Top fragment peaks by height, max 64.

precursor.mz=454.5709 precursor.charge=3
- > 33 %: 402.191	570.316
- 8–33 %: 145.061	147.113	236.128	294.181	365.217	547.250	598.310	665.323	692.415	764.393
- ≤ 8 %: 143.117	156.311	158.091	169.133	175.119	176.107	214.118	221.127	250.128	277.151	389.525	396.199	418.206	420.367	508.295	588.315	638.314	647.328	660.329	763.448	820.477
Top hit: MRNPVVNADAFK
How sure: firm
Other contenders: none in contention
Molecular formula: C59H96N18O17S
Backbone bonds with an ion: 7 of 11
Protein match: DNA replication licensing factor mcm-5 (mcm-5, Q21902)
Protein positions: 609-620
Order not shown by the fragments: M1-N3, N7-D9
Fragment ions: b(3) = 402.191, a(5) = 570.316, y(1) = 147.113, b(5) = 598.310, y(7) = 764.393, y(6) = 665.323, y(2) = 294.181, y(3) = 365.217, b(4)²⁺ = 250.128, y(2)-NH3 = 277.151, int(VN) = 214.118

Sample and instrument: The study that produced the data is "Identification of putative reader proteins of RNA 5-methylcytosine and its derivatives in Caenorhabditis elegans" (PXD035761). Taxonomy: Caenorhabditis elegans. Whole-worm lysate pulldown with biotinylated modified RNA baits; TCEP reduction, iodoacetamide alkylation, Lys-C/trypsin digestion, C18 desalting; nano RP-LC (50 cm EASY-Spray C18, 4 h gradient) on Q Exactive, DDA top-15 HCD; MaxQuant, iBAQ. The sample: material: whole worm lysate, RNA bait pulldown; time: gravid adult; medium: NGM plates with E. coli HB101. Digested with trypsin. Acquisition was done on Q Exactive. The peak lists were processed by MaxQuant, which moves fragments of known charge to their 1+ m/z.